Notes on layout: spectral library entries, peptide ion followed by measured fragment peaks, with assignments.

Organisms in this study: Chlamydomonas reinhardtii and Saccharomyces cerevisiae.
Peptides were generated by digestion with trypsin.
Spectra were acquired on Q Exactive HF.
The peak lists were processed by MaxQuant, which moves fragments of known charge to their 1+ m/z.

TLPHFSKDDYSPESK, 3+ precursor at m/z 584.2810
BEGIN PEAKS
m/z 122.081 (I=12)
m/z 129.102 (I=38) = y1-H2O
m/z 130.086 (I=9) = y1-NH3
m/z 134.994 (I=12)
m/z 136.076 (I=19) = imm Y
m/z 143.118 (I=7)
m/z 147.113 (I=16) = y1
m/z 150.989 (I=5)
m/z 157.134 (I=6)
m/z 161.009 (I=8)
m/z 166.061 (I=12)
m/z 175.119 (I=18)
m/z 176.021 (I=5)
m/z 178.036 (I=9)
m/z 178.054 (I=21)
m/z 185.130 (I=5)
m/z 187.144 (I=100) = a2
m/z 205.036 (I=6)
m/z 207.126 (I=5) = int. PH-CO
m/z 210.026 (I=39)
m/z 212.042 (I=8)
m/z 215.139 (I=17) = b2
m/z 216.137 (I=5) = y2-H2O
m/z 228.135 (I=8)
m/z 234.145 (I=32) = y2
m/z 235.119 (I=50) = int. PH
m/z 244.166 (I=25)
m/z 258.146 (I=6)
m/z 283.144 (I=6)
m/z 285.136 (I=5) = int. HF
m/z 311.139 (I=5)
m/z 314.133 (I=6) = int. SPE
m/z 382.186 (I=5) = int. PHF
m/z 414.185 (I=6)
m/z 416.226 (I=8)
m/z 460.240 (I=27) = y4
m/z 505.236 (I=6)
m/z 541.259 (I=7)
m/z 547.272 (I=21) = y5
m/z 551.762 (I=9)
m/z 592.268 (I=19)
m/z 647.379 (I=9)
m/z 650.364 (I=5)
m/z 657.370 (I=8)
m/z 668.373 (I=16)
m/z 710.332 (I=19) = y6
m/z 780.336 (I=7)
m/z 805.431 (I=8)
m/z 825.360 (I=7) = y7
m/z 827.369 (I=4)
m/z 851.366 (I=5)
m/z 873.387 (I=15)
m/z 940.390 (I=12) = y8
m/z 944.420 (I=11)
m/z 983.477 (I=6)
m/z 1077.465 (I=8)
m/z 1103.533 (I=7)
m/z 1132.638 (I=7)
m/z 1155.508 (I=12) = y10
m/z 1302.580 (I=50) = y11
m/z 1439.645 (I=44) = y12
m/z 1449.631 (I=9)
m/z 1518.680 (I=5) = y13-H2O
m/z 1536.697 (I=80) = y13
END PEAKS
Confidence in the match: 99%

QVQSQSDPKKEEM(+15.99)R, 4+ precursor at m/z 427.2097
BEGIN PEAKS
m/z 122.081 (I=9)
m/z 126.055 (I=3)
m/z 129.066 (I=7)
m/z 129.102 (I=31)
m/z 130.087 (I=4)
m/z 136.076 (I=10)
m/z 138.092 (I=3)
m/z 143.118 (I=3)
m/z 147.113 (I=7)
m/z 153.066 (I=4) = y2-NH3(2+)
m/z 155.118 (I=3)
m/z 157.062 (I=3)
m/z 171.077 (I=6)
m/z 171.114 (I=4)
m/z 173.129 (I=4)
m/z 175.119 (I=13) = y1
m/z 181.062 (I=4)
m/z 182.130 (I=6)
m/z 183.113 (I=37)
m/z 184.170 (I=12)
m/z 184.997 (I=29)
m/z 198.088 (I=3)
m/z 199.073 (I=6)
m/z 200.140 (I=6) = a2
m/z 203.128 (I=4)
m/z 204.049 (I=3)
m/z 210.026 (I=3)
m/z 210.125 (I=6) = b2-H2O
m/z 211.108 (I=6) = b2-NH3
m/z 215.961 (I=62)
m/z 216.099 (I=6)
m/z 223.529 (I=6)
m/z 226.155 (I=14)
m/z 228.135 (I=3) = b2
m/z 235.144 (I=7)
m/z 258.156 (I=6) = y2-CH4SO
m/z 309.120 (I=4)
m/z 332.108 (I=6)
m/z 338.184 (I=8) = b3-H2O
m/z 339.171 (I=3) = b3-NH3
m/z 347.168 (I=3)
m/z 407.201 (I=4)
m/z 418.205 (I=3)
m/z 425.214 (I=4) = b4-H2O
m/z 442.241 (I=5)
m/z 458.213 (I=4)
m/z 458.729 (I=3) = y7-NH3(2+)
m/z 516.242 (I=5) = y8-NH3(2+)
m/z 528.203 (I=8)
m/z 572.267 (I=9)
m/z 574.258 (I=7)
m/z 580.231 (I=7)
m/z 644.332 (I=14) = y5-CH4SO
m/z 708.335 (I=15) = y5
m/z 732.328 (I=7)
m/z 755.329 (I=4) = b7-H2O
m/z 803.371 (I=5)
m/z 836.428 (I=8) = y6
m/z 869.485 (I=44) = y7-CH4SO
m/z 933.482 (I=100) = y7
m/z 1071.539 (I=5) = y9-CH4SO
m/z 1091.617 (I=18)
m/z 1135.543 (I=10) = y9
m/z 1704.953 (I=41)
END PEAKS
Confidence in the match: 99%

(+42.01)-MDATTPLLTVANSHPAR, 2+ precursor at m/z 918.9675
BEGIN PEAKS
m/z 129.103 (I=6)
m/z 130.087 (I=2)
m/z 134.994 (I=5)
m/z 136.076 (I=5)
m/z 147.113 (I=6)
m/z 153.005 (I=2)
m/z 174.058 (I=6) = b1
m/z 175.119 (I=9) = y1
m/z 178.054 (I=10)
m/z 183.114 (I=2)
m/z 183.149 (I=5) = int. PL-CO
m/z 185.093 (I=10)
m/z 197.128 (I=4)
m/z 201.088 (I=3)
m/z 210.025 (I=9)
m/z 211.144 (I=7) = int. PL
m/z 212.103 (I=7)
m/z 214.155 (I=5)
m/z 223.336 (I=6)
m/z 228.136 (I=2)
m/z 231.110 (I=3)
m/z 242.151 (I=4)
m/z 270.109 (I=14) = int. DAT-H2O
m/z 288.119 (I=2) = int. DAT
m/z 289.085 (I=22) = b2
m/z 294.183 (I=4)
m/z 324.227 (I=2) = int. PLL
m/z 332.126 (I=5) = a3
m/z 339.167 (I=22)
m/z 343.208 (I=12) = y3
m/z 360.122 (I=17) = b3
m/z 425.277 (I=3) = int. TPLL
m/z 443.159 (I=26) = b4-H2O
m/z 452.252 (I=10)
m/z 461.167 (I=8) = b4
m/z 485.282 (I=6)
m/z 494.298 (I=4)
m/z 526.198 (I=4)
m/z 544.206 (I=32) = b5-H2O
m/z 551.319 (I=4)
m/z 586.333 (I=3)
m/z 638.368 (I=6) = y12(2+)
m/z 638.862 (I=5)
m/z 681.348 (I=7) = y6
m/z 689.376 (I=5)
m/z 752.380 (I=18) = y7
m/z 776.407 (I=6)
m/z 779.428 (I=4)
m/z 851.447 (I=11) = y8
m/z 901.470 (I=3)
m/z 947.457 (I=3)
m/z 952.494 (I=32) = y9
m/z 994.524 (I=12)
m/z 1065.581 (I=18) = y10
m/z 1093.588 (I=4)
m/z 1178.663 (I=3) = y11
m/z 1192.625 (I=3)
m/z 1267.654 (I=10)
m/z 1275.717 (I=100) = y12
m/z 1323.673 (I=2)
m/z 1376.759 (I=11) = y13
m/z 1477.823 (I=4) = y14
m/z 1478.796 (I=3)
m/z 1693.883 (I=7)
END PEAKS
Confidence in the match: 99%

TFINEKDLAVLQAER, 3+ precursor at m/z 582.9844
BEGIN PEAKS
m/z 129.066 (I=20)
m/z 129.102 (I=67)
m/z 130.087 (I=16)
m/z 134.993 (I=14)
m/z 136.076 (I=32)
m/z 147.113 (I=30)
m/z 171.149 (I=28)
m/z 173.129 (I=21)
m/z 175.119 (I=55) = y1
m/z 178.052 (I=11)
m/z 185.165 (I=23)
m/z 197.129 (I=10)
m/z 199.144 (I=13)
m/z 201.123 (I=56)
m/z 210.026 (I=12)
m/z 213.160 (I=11)
m/z 215.139 (I=25)
m/z 216.098 (I=45)
m/z 221.129 (I=83) = a2
m/z 227.103 (I=13)
m/z 228.134 (I=13)
m/z 229.118 (I=39)
m/z 233.165 (I=34)
m/z 243.131 (I=14)
m/z 249.124 (I=33) = b2
m/z 261.158 (I=21)
m/z 278.152 (I=12)
m/z 314.171 (I=32)
m/z 369.205 (I=11)
m/z 375.194 (I=32) = y3
m/z 377.224 (I=9)
m/z 456.295 (I=14)
m/z 486.223 (I=18)
m/z 503.257 (I=73) = y4
m/z 506.266 (I=12)
m/z 577.301 (I=29)
m/z 616.341 (I=100) = y5
m/z 644.408 (I=10)
m/z 655.352 (I=14)
m/z 658.427 (I=26)
m/z 661.344 (I=18)
m/z 685.443 (I=13)
m/z 690.388 (I=23)
m/z 715.411 (I=46) = y6
m/z 745.467 (I=11)
m/z 750.421 (I=10)
m/z 757.506 (I=10)
m/z 774.436 (I=14)
m/z 784.956 (I=15)
m/z 786.446 (I=34) = y7
m/z 804.429 (I=29)
m/z 848.409 (I=21) = b7
m/z 851.412 (I=19)
m/z 855.546 (I=11)
m/z 899.530 (I=42) = y8
m/z 905.478 (I=28)
m/z 951.495 (I=38)
m/z 953.515 (I=12)
m/z 1014.562 (I=16) = y9
m/z 1032.540 (I=26) = b9
m/z 1101.641 (I=16)
m/z 1569.924 (I=23)
m/z 1750.007 (I=30)
m/z 1857.020 (I=10)
END PEAKS
Confidence in the match: 99%

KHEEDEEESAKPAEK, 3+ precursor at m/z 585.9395
BEGIN PEAKS
m/z 129.102 (I=88) = y1-H2O
m/z 130.051 (I=6)
m/z 130.086 (I=28) = y1-NH3
m/z 131.741 (I=4)
m/z 142.276 (I=3)
m/z 147.113 (I=35) = y1
m/z 159.100 (I=15)
m/z 160.043 (I=4)
m/z 169.097 (I=6) = int. PA
m/z 178.053 (I=8)
m/z 200.141 (I=3) = int. AK
m/z 217.083 (I=6) = int. ES
m/z 225.387 (I=15)
m/z 231.124 (I=35)
m/z 239.115 (I=7) = int. HE-CO
m/z 241.082 (I=13)
m/z 245.077 (I=7) = int. ED
m/z 249.134 (I=4) = b2-NH3
m/z 258.145 (I=8) = y2-H2O
m/z 266.162 (I=12) = b2
m/z 267.108 (I=10) = int. HE
m/z 276.156 (I=8) = y2
m/z 284.870 (I=4)
m/z 298.139 (I=18) = int. PAE
m/z 347.190 (I=5) = y3
m/z 365.708 (I=16) = y7(2+)
m/z 374.120 (I=7) = int. EED
m/z 375.651 (I=7) = b6-H2O(2+)
m/z 376.412 (I=4)
m/z 395.201 (I=6) = b3
m/z 426.232 (I=15) = y4-H2O
m/z 444.245 (I=100) = y4
m/z 449.181 (I=4) = b7(2+)
m/z 511.179 (I=11) = int. HEED
m/z 539.253 (I=8)
m/z 543.237 (I=12) = y14(3+)
m/z 572.337 (I=20) = y5
m/z 643.377 (I=17) = y6
m/z 681.792 (I=5)
m/z 701.156 (I=4)
m/z 730.412 (I=47) = y7
m/z 737.318 (I=5) = y13-NH3(2+)
m/z 750.298 (I=5) = b6-H2O
m/z 768.316 (I=12) = b6
m/z 769.284 (I=7)
m/z 805.357 (I=10) = b14(2+)
m/z 814.367 (I=13) = y14(2+)
m/z 814.857 (I=19)
m/z 841.431 (I=4) = y8-H2O
m/z 859.447 (I=16) = y8
m/z 897.358 (I=13) = b7
m/z 898.339 (I=8)
m/z 988.485 (I=8) = y9
m/z 1026.406 (I=13) = b8
m/z 1114.435 (I=4)
m/z 1166.478 (I=5) = b10-H2O
m/z 1184.471 (I=17) = b10
m/z 1359.547 (I=5)
END PEAKS
Confidence in the match: 99%

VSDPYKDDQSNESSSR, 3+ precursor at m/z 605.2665
BEGIN PEAKS
m/z 129.066 (I=5)
m/z 129.102 (I=100)
m/z 130.087 (I=10)
m/z 136.062 (I=27)
m/z 136.076 (I=18) = imm Y
m/z 145.062 (I=8)
m/z 147.077 (I=9)
m/z 147.114 (I=18)
m/z 159.113 (I=24) = a2
m/z 173.056 (I=5)
m/z 175.072 (I=12)
m/z 175.119 (I=36) = y1
m/z 178.054 (I=7)
m/z 187.108 (I=22) = b2
m/z 200.140 (I=25)
m/z 210.027 (I=14)
m/z 216.099 (I=6)
m/z 225.407 (I=14)
m/z 233.129 (I=9)
m/z 245.079 (I=10)
m/z 261.124 (I=9)
m/z 284.125 (I=11) = b3-H2O
m/z 328.197 (I=9)
m/z 344.145 (I=6)
m/z 349.184 (I=13) = y3
m/z 371.192 (I=10)
m/z 436.215 (I=37) = y4
m/z 464.208 (I=7)
m/z 496.245 (I=7)
m/z 504.245 (I=7) = int. DPYK
m/z 505.240 (I=7)
m/z 564.279 (I=8)
m/z 565.268 (I=25)
m/z 569.293 (I=7)
m/z 587.292 (I=10)
m/z 592.271 (I=22)
m/z 619.269 (I=6) = int. PYKDD
m/z 679.305 (I=51) = y6
m/z 706.308 (I=8)
m/z 707.331 (I=6)
m/z 748.324 (I=20) = y7-H2O
m/z 757.831 (I=10)
m/z 760.422 (I=16)
m/z 766.330 (I=18) = y7
m/z 796.321 (I=10)
m/z 803.361 (I=9)
m/z 835.389 (I=9)
m/z 857.868 (I=5) = y15(2+)
m/z 867.367 (I=10)
m/z 877.367 (I=7) = y8-NH3
m/z 879.427 (I=8)
m/z 880.433 (I=21)
m/z 881.429 (I=30)
m/z 894.392 (I=9) = y8
m/z 957.450 (I=7)
m/z 991.462 (I=10)
m/z 992.455 (I=14)
m/z 1009.482 (I=62)
m/z 1021.424 (I=7)
m/z 1124.446 (I=32) = y10
m/z 1235.539 (I=6)
m/z 1252.538 (I=20) = y11
m/z 1252.548 (I=10)
m/z 1512.661 (I=61) = y13
END PEAKS
Confidence in the match: 99%